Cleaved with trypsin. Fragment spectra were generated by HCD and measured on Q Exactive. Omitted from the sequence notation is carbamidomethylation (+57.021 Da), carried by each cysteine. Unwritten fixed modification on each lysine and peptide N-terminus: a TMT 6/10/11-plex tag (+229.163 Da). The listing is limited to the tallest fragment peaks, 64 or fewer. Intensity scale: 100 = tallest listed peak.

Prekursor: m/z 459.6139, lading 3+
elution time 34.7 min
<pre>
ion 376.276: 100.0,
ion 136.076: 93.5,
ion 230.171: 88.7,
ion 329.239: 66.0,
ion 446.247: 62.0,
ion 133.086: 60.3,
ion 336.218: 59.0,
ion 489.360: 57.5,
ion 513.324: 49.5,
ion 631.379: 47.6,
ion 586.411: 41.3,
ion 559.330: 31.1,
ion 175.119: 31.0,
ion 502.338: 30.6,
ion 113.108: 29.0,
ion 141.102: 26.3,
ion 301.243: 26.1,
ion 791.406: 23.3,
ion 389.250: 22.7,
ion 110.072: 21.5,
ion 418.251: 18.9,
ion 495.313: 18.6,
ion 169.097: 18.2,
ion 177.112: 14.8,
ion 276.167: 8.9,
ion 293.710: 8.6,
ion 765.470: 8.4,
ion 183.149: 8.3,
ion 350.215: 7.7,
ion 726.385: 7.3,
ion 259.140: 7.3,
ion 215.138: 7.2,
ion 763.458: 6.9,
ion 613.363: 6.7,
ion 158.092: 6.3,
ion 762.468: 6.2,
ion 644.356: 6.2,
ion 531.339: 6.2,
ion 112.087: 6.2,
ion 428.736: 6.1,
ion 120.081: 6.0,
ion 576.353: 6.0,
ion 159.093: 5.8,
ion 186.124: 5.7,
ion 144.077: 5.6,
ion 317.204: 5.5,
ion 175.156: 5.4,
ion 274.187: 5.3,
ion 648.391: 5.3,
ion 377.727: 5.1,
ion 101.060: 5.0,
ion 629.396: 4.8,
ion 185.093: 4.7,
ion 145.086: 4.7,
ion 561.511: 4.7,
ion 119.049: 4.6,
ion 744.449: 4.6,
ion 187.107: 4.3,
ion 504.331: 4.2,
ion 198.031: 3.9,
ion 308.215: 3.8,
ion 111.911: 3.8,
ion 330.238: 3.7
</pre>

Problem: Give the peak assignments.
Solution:
ion	m/z
immonium Y	136.076
tag ion	230.171
y3(2+)	293.710
a1	301.243
b1	329.239
y1	376.276
y2	489.360
b3-H2O	495.313
b3	513.324
y3	586.411

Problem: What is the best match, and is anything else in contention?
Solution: VPSYDPLK, probability 90%